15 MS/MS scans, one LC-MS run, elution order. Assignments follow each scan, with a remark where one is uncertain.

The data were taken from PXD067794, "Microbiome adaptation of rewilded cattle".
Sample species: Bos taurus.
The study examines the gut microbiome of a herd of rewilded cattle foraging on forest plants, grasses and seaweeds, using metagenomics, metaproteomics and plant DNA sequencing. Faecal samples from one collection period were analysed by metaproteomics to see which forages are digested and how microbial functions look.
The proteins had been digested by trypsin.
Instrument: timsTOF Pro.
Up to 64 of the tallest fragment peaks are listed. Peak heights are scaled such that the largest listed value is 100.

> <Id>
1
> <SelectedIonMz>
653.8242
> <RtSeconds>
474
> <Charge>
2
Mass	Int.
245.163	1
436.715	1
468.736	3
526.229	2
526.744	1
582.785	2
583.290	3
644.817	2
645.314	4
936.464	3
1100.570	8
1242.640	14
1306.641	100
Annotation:
  1306.641 prec
  1100.570 y10-CH4SO
  645.314 prec-NH3 2+
  936.464 y8
  468.736 y8 2+
  582.785 y10 2+
  644.817 prec-H2O 2+
Call: AALDTM(+15.99)DKAAQR
Certainty: 60%
Other contenders: none found
Neutral mass: 1305.634 Da

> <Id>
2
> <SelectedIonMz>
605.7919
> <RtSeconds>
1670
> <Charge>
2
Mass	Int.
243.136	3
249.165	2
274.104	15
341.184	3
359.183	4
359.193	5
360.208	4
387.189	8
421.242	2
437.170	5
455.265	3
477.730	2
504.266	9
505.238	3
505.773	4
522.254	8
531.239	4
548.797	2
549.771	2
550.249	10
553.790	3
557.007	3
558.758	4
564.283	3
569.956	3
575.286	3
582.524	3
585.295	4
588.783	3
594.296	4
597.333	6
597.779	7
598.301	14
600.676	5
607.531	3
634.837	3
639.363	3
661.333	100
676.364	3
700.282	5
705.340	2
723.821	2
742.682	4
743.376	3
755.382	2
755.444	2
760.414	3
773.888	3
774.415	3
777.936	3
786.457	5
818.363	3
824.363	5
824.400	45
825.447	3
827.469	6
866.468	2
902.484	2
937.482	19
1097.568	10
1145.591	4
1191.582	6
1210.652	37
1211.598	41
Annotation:
  661.333 y5
  824.400 y6
  937.482 y7
  274.104 b3
  550.249 b5
  522.254 a5
  387.189 b4
  597.333 y5-CH4SO
  359.193 a4
  243.136 internal EI
  564.283 y4
Call: SGEIYPIM(+15.99)ER
Certainty: 90%
Other contenders: none found
Monoisotopic mass: 1209.5700 Da | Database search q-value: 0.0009 | From protein: Caspase-1 (CASP1, A0A3Q1MFA5) | Neutral mass: 1209.569 Da | Order taken from the database: S1-E3, I7-R10

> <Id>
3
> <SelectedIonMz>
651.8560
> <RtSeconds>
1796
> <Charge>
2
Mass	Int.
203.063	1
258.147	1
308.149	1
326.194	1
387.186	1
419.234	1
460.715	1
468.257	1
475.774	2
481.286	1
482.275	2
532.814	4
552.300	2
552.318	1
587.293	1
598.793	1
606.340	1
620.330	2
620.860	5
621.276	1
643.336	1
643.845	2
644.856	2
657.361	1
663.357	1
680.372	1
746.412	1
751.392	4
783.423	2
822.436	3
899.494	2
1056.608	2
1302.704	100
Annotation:
  751.392 y6
  822.436 y7
  899.494 b8
  475.774 y8 2+
  552.318 b5
  387.186 y3-NH3
  481.286 b4
  258.147 y2-H2O
  680.372 y5
  606.340 b6-NH3
  643.336 prec-NH3 2+
Call: (-17.03)-QQIKAAYLQEK
Certainty: 90%
Other contenders: none found
Monoisotopic mass: 1301.6980 Da | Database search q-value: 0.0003 | Neutral mass: 1301.697 Da | Order taken from the database: Q1-I3, Y7-L8, Q9-K11

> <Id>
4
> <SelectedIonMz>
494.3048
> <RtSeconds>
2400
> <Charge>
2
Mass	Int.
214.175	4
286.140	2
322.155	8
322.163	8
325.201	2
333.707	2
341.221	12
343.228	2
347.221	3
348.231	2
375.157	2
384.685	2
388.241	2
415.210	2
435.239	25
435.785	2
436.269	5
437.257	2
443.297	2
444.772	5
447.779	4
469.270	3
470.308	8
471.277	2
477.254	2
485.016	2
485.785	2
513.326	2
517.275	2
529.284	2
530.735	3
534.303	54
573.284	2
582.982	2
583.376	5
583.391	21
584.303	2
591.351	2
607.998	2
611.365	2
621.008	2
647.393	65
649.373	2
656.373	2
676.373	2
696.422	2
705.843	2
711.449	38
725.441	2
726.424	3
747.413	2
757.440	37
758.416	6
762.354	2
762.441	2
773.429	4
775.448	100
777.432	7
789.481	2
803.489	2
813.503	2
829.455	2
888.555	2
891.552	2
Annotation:
  775.448 y6
  647.393 y5
  534.303 y4
  711.449 y6-CH4SO
  435.239 y3
  583.391 y5-CH4SO
  341.221 b3
  470.308 y4-CH4SO
  322.155 y2
  758.416 y6-NH3
  444.772 y7 2+
  517.275 y4-NH3
  485.785 prec-NH3 2+
  813.503 b7
Call: VIQIVLM(+15.99)R
Certainty: 99%
Other contenders: none found
Monoisotopic mass: 986.5947 Da | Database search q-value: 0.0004 | From protein: Protein kinase C delta type (PRKCD, A0A3Q1MRR6) | Neutral mass: 986.595 Da | Order taken from the database: none

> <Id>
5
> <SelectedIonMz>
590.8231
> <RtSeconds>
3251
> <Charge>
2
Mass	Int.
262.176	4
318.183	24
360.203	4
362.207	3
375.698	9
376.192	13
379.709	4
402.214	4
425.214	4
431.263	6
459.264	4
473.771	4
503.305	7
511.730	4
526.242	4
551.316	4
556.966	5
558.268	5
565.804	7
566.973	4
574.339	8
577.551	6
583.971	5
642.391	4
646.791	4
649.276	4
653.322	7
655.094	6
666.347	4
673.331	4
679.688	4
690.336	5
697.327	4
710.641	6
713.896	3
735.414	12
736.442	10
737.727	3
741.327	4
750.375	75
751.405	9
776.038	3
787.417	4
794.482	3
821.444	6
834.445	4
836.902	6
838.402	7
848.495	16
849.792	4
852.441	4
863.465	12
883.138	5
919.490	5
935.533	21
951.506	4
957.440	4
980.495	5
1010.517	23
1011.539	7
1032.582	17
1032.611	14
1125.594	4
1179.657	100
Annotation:
  750.375 y6
  318.183 b3
  1010.517 y8
  863.465 y7
  375.698 y6 2+
  653.322 y5
  431.263 b4
  919.490 b8
  425.214 y3
Call: AVFIPDIYSR
Certainty: 99%
Other contenders: none found
Monoisotopic mass: 1179.6288 Da | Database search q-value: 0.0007 | From protein: E3 UFM1-protein ligase 1 (UFL1, A1A4I9) | Neutral mass: 1179.632 Da | Order taken from the database: A1-V2, D6-I7, S9-R10
Probably co-isolated: FPSLYIVGQR (2+, m/z 590.32): y4 459.264, y6 735.414, y7 848.495, y8 935.533, y9 1032.582

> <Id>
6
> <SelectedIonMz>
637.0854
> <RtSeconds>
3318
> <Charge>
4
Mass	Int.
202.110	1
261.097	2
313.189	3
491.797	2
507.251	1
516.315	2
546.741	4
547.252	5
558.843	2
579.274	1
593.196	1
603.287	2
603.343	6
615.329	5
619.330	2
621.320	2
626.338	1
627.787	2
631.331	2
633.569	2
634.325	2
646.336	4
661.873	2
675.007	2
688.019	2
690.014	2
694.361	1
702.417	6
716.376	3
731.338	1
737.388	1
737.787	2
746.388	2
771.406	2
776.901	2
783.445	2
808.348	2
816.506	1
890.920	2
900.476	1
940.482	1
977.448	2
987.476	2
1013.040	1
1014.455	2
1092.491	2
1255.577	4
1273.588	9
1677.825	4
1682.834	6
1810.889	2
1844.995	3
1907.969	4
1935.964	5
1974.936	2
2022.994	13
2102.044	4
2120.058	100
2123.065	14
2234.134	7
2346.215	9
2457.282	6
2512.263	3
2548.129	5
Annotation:
  2120.058 y18
  2022.994 y17
  2346.215 y20
  2457.282 y21-NH3
  1935.964 y16
  615.329 b12-NH3 2+
  2102.044 y18-H2O
  313.189 b3
  619.330 y21 4+
  771.406 y12 2+
  675.007 y17 3+
Call: AQLLPSGVTHLEFQRPQGFEYK
Certainty: 90%
Other contenders: none found
Monoisotopic mass: 2544.3125 Da | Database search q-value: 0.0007 | From protein: NAD(P)H oxidase (H2O2-forming) (DUOX2, E1BMS3) | Neutral mass: 2544.312 Da | Order taken from the database: G7-H10, L11-K22

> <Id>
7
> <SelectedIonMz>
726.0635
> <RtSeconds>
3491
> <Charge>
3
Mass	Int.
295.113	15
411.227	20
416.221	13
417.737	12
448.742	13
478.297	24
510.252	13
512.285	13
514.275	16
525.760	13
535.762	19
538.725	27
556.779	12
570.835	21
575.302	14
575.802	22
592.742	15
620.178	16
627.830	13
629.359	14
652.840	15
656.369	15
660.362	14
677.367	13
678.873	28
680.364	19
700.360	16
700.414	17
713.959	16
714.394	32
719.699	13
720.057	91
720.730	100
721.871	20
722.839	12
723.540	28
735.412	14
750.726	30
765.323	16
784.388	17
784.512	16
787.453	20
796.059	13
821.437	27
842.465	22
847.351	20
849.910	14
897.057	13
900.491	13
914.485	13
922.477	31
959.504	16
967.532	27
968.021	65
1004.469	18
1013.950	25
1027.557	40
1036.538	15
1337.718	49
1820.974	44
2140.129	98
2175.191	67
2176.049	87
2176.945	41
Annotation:
  720.057 prec-H2O 3+
  1337.718 b12-H2O
  1820.974 y16
  1027.557 b9
  922.477 y8
  967.532 y17 2+
  821.437 y7
  570.835 b10 2+
  787.453 y14-NH3 2+
  411.227 y7 2+
  1036.538 y9
  575.302 y10 2+
  510.252 y9-NH3 2+
  914.485 b8
  448.742 b8-H2O 2+
Call: EIIDDKSLIINTSPVEVYK
Certainty: 90%
Other contenders: none found
Monoisotopic mass: 2175.1675 Da | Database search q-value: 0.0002 | From protein: IQ motif containing GTPase activating protein 2 (IQGAP2, A0AAA9TLU6) | Neutral mass: 2175.169 Da | Order taken from the database: E1-I2, D4-L8, S13-K19

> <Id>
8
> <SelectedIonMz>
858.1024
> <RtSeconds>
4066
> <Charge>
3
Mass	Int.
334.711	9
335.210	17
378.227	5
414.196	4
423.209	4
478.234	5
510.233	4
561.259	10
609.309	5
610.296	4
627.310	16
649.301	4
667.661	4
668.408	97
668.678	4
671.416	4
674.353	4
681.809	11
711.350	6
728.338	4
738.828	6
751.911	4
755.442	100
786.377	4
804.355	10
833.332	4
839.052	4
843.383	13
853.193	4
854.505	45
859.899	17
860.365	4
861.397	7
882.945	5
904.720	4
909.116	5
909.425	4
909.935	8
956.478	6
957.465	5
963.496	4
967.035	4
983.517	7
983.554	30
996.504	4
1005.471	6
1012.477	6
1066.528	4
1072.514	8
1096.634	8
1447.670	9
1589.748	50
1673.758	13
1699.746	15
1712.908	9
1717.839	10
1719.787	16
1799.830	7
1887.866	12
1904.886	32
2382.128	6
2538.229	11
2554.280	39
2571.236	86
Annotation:
  755.442 y7
  668.408 y6
  1589.748 b16
  854.505 y8
  1904.886 b19
  983.554 y9
  627.310 b7
  843.383 b9
  1887.866 b19-NH3
  334.711 y6 2+
  1096.634 y10
  1799.830 b18-H2O
  956.478 b10
  378.227 y7 2+
  510.233 b6-H2O
  414.196 internal GNLE
Call: GPQTGSVTDLDSFGNLEVSPPVTVR
Certainty: 90%
Other contenders: none found
Monoisotopic mass: 2571.2817 Da | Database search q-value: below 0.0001 | From protein: Protein-arginine deiminase type-4 (PADI4, E1BCN3) | Neutral mass: 2571.285 Da | Order taken from the database: G1-V7, T8-D9, D11-N15, P20-R25

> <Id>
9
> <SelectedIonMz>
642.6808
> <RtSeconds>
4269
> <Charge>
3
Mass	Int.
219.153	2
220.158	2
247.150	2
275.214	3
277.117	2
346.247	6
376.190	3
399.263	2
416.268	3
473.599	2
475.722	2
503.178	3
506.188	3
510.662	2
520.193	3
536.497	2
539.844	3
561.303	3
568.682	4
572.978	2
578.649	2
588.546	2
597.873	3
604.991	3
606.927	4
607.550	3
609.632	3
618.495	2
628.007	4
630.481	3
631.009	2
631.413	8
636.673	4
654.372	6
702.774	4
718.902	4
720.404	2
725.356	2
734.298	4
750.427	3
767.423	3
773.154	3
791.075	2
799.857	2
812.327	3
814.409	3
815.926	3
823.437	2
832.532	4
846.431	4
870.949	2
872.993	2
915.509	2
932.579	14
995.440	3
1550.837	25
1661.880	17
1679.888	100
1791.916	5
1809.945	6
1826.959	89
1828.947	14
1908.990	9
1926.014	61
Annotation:
  1679.888 y15
  1826.959 y16
  1926.014 prec
  1550.837 y14
  1661.880 y15-H2O
  932.579 y9
  631.413 y6
  1809.945 y16-NH3
  346.247 y3
  654.372 y12 2+
  718.902 y13 2+
  734.298 b6
  636.673 prec-H2O 3+
  416.268 y8 2+
  376.190 b3
  506.188 internal NEDF
  767.423 y14-NH3 2+
  219.153 a2
  277.117 internal FE
  399.263 internal LTAL
Call: VFENEDFLTSLTALAKK
Certainty: 99%
Other contenders: none found
Monoisotopic mass: 1925.0146 Da | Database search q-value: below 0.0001 | From protein: Protein-arginine deiminase type-4 (PADI4, E1BCN3) | Neutral mass: 1925.021 Da | Order taken from the database: F7-L8, S10-L11, T12-L14, A15-K17

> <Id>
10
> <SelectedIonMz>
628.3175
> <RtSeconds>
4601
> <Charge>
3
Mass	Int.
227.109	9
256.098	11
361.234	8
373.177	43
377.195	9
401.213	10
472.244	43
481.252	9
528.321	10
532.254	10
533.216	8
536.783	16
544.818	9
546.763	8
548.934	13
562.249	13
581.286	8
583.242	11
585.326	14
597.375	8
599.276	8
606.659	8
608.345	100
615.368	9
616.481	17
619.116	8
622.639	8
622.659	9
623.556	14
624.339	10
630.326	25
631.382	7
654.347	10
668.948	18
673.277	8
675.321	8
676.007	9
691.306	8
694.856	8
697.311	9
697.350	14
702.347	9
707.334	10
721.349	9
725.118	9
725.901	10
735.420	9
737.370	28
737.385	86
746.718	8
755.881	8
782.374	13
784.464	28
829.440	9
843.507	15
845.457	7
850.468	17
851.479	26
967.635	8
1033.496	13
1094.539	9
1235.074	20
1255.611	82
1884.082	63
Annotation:
  608.345 y5
  737.385 y6
  373.177 b4
  472.244 b5
  850.468 y7
  585.326 b6
  697.350 y12-H2O 2+
  1033.496 b10
  256.098 b3-H2O
  624.339 b7-H2O
  481.252 y8-H2O 2+
  1094.539 y9
  755.881 y13 2+
  622.639 prec-NH3 3+
Call: ASDVVLGFDELEGYLQK
Certainty: 90%
Other contenders: none found
Monoisotopic mass: 1881.9360 Da | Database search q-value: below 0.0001 | From protein: Galactose mutarotase (GALM, Q5EA79) | Neutral mass: 1881.931 Da | Order taken from the database: A1-V4, G7-F8, D9-E10, G13-K17

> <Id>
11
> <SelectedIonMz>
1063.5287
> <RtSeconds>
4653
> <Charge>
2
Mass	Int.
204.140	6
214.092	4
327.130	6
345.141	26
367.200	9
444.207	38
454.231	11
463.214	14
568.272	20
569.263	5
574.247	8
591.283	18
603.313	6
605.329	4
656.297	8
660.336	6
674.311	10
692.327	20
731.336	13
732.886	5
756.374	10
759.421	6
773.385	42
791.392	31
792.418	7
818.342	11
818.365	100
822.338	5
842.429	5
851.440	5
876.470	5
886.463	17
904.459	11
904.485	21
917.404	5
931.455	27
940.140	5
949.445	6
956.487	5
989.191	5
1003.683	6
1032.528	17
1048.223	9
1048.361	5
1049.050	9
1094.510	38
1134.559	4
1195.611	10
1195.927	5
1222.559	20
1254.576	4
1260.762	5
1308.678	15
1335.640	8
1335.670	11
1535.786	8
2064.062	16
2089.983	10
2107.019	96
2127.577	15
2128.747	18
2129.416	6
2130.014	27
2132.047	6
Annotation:
  818.365 y7
  773.385 b7-H2O
  444.207 b4
  1094.510 y9
  791.392 b7
  931.455 y8
  345.141 b3
  904.485 b8
  692.327 b6
  1222.559 y10
  568.272 y5
  591.283 b5
  886.463 b8-H2O
  1032.528 b9
  1308.678 b11
  731.336 y6
  454.231 y4
  1335.670 y11
  674.311 b6-H2O
  1195.611 b10
  367.200 y3
  1535.786 y13
  574.247 b5-NH3
  327.130 b3-H2O
Call: TQDVFTVIQYISYNSYGK
Certainty: 99%
Other contenders: none found
Monoisotopic mass: 2125.0368 Da | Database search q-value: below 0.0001 | From protein: Glutamyl aminopeptidase (ENPEP, Q32LQ0) | Neutral mass: 2125.043 Da | Order taken from the database: T1-D3, Y16-K18

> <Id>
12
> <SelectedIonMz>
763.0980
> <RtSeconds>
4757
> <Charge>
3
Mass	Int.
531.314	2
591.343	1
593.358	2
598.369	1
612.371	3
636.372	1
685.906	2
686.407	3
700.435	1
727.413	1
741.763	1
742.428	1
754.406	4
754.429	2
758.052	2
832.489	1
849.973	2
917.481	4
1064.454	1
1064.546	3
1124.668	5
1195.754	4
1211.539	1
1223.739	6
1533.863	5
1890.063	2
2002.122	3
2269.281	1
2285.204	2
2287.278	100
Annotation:
  2287.278 prec
  1223.739 b11
  1124.668 b10
  1533.863 b13
  917.481 y7
  754.406 y6
  686.407 b12 2+ isotope
  612.371 b11 2+
  1064.546 y8
  685.906 b12 2+
  1890.063 y15
  741.763 prec-CH4SO 3+
Call: GQVLKDLKELVFYYLIM(+15.99)AK
Certainty: 90%
Other contenders: none found
Monoisotopic mass: 2286.2698 Da | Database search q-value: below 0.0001 | From protein: Alpha-2-macroglobulin (A2M, Q7SIH1) | Neutral mass: 2286.272 Da | Order taken from the database: G1-L4, K5-L10, Y14-K19

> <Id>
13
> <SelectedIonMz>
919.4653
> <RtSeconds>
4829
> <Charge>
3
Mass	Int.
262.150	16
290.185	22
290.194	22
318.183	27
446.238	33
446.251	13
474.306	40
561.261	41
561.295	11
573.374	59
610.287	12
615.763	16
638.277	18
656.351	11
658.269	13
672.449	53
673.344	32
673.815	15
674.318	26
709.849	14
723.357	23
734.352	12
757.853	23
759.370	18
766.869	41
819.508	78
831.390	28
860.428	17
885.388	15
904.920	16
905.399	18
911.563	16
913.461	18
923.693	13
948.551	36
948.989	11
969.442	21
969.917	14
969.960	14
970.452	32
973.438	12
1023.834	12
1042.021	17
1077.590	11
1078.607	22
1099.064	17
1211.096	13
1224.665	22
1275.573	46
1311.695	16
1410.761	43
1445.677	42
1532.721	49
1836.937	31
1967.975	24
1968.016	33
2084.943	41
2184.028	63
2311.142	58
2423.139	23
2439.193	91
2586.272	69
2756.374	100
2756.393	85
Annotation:
  2756.374 prec
  819.508 y7
  2184.028 b19
  573.374 y5
  672.449 y6
  1532.721 b14
  766.869 b14 2+
  2084.943 b18
  474.306 y4
  948.551 y8
  831.390 b15-H2O 2+
  757.853 b14-H2O 2+
  1224.665 y10
  969.442 b17 2+
  913.461 prec-H2O 3+
  904.920 b16 2+
  262.150 y2
  709.849 b13 2+
  1077.590 y9
Call: IFQDLDADKDGTVNFEEFVVLVSR
Certainty: 90%
Other contenders: none found
Monoisotopic mass: 2755.3705 Da | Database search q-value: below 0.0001 | From protein: Protein S100 (S100A12, A0A3S8Z5U1) | Neutral mass: 2755.374 Da | Order taken from the database: I1-V13, L21-V22, S23-R24

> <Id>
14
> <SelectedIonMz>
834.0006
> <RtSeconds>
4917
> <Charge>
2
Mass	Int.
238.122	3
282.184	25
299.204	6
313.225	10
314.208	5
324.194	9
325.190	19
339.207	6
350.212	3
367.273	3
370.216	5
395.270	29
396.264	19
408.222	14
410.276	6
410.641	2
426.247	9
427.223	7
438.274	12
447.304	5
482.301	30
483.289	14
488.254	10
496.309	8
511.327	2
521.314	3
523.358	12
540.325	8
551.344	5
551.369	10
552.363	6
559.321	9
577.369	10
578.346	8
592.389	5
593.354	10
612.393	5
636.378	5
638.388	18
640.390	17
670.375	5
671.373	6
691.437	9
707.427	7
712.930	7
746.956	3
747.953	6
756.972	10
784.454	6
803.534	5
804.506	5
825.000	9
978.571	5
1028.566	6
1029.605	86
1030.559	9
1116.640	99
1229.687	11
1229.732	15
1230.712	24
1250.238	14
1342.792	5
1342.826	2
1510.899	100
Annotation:
  1510.899 y14
  1116.640 y10
  1029.605 y9
  482.301 internal PALLS
  325.190 b4
  638.388 b7
  1229.732 y11
  438.274 b5
  825.000 prec-H2O 2+
  707.427 y13 2+
  410.276 a5
  671.373 internal PELLFA
  314.208 internal LLS
  746.956 y14-H2O 2+
  1342.826 y12
Call: GVPALLSPELLFALAR
Certainty: 90%
Other contenders: none found
Monoisotopic mass: 1665.9818 Da | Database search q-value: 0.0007 | From protein: Fucose mutarotase (FUOM, Q0P563) | Neutral mass: 1665.987 Da | Order taken from the database: G1-V2, P8-R16

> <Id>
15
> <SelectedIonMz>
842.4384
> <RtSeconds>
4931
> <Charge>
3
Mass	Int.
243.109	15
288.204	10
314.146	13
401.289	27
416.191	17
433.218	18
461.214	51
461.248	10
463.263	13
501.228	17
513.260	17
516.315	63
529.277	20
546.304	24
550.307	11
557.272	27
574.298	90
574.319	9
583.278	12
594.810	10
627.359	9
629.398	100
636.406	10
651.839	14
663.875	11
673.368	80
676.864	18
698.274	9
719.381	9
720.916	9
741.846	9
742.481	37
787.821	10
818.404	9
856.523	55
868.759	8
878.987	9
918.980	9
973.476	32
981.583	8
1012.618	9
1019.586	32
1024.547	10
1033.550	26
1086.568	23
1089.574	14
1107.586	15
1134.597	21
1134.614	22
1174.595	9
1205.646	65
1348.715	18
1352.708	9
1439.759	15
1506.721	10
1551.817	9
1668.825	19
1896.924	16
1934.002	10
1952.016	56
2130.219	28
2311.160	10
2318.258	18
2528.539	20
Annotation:
  629.398 y5
  574.298 b6
  673.368 b7
  1205.646 y10
  516.315 y4
  1952.016 y17
  856.523 y7
  461.214 b5
  742.481 y6
  973.476 b10
  1019.586 y8
  401.289 y3
  557.272 b6-NH3
  546.304 a6
  1086.568 b11
  1134.614 y9
  433.218 a5
  676.864 y11 2+
  1896.924 b18
  1439.759 y12
  243.109 b3
  314.146 b4
  1024.547 y18-NH3 2+
  1506.721 b15
  288.204 y2
  1934.002 y17-H2O
  594.810 y10-NH3 2+
  1352.708 y11
Call: GGQAFIVGDQISFADYNLLDLLR
Certainty: 99%
Other contenders: none found
Monoisotopic mass: 2524.2962 Da | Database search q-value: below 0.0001 | Neutral mass: 2524.293 Da | Order taken from the database: G1-Q3, G8-Q10, L22-R23